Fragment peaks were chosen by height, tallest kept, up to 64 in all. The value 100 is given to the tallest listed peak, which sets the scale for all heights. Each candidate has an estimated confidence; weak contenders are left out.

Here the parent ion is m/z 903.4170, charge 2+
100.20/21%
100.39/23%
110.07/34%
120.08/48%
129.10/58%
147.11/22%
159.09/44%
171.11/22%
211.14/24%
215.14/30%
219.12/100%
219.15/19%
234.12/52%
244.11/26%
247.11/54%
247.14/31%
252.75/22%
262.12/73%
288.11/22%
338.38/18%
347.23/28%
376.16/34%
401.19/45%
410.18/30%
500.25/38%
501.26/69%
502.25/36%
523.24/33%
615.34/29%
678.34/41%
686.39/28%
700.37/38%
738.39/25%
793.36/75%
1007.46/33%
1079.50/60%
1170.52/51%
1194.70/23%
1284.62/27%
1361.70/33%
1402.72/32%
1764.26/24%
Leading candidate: NFNFLYDVN[Deamidated]SSIEDK [firm]
Chemical formula: C81H116N18O29; Calculated mass: 1804.8156 Da; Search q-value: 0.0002; Organism: Saccharomyces cerevisiae
Peak labels: imm. F at 120.08, y1-H2O at 129.10, y1 at 147.11, a2 at 234.12, b2-H2O at 244.11, b2 at 262.12, b3 at 376.16, b4 at 523.24, y6 at 678.34, y7 at 793.36, y9 at 1007.46, y10 at 1170.52

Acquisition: organism=Saccharomyces cerevisiae. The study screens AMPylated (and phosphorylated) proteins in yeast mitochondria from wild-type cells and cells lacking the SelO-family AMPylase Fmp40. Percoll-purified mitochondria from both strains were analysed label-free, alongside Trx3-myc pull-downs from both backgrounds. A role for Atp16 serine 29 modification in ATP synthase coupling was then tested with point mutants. Experimental condition: material: mitochondria; genotype: wild type; method: Orbitrap Exploris 480, DDA positive mode. Digestion: trypsin. Fragmented by HCD.